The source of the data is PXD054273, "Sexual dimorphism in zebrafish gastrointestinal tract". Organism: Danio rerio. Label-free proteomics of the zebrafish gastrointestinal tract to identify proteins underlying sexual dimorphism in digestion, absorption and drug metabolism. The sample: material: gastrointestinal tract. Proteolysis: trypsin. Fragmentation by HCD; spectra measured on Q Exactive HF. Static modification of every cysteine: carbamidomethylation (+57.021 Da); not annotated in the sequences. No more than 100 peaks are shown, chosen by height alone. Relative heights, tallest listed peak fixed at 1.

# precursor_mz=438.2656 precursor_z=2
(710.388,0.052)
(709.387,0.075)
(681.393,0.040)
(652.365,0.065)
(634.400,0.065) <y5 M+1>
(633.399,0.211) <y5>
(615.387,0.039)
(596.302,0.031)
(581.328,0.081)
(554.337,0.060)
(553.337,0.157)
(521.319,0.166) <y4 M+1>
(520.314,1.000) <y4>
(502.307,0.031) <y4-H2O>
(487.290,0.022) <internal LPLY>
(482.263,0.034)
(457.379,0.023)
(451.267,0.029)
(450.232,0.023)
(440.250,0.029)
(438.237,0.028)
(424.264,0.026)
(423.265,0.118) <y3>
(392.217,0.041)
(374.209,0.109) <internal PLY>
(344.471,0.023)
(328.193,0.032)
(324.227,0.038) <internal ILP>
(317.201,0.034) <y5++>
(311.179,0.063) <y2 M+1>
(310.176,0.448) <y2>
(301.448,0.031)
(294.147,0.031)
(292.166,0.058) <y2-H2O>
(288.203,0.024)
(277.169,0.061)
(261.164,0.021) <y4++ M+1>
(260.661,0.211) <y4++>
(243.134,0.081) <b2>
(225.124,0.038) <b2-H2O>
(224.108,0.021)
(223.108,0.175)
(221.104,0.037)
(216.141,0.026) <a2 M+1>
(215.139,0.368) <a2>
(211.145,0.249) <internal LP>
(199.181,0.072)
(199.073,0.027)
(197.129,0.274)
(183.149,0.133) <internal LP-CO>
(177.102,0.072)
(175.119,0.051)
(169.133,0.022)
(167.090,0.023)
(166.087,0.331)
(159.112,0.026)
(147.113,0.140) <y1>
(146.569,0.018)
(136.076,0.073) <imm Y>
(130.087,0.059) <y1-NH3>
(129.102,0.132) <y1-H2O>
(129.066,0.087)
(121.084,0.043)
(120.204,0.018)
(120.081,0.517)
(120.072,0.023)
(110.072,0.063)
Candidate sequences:
1) EILPLYK, 98%
Formula: C43H70N8O11
Monoisotopic mass: 874.5164 Da
Precursor mass error: +0.3 ppm
Matched intensity: 57%
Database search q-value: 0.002
Neutral mass: 874.517 Da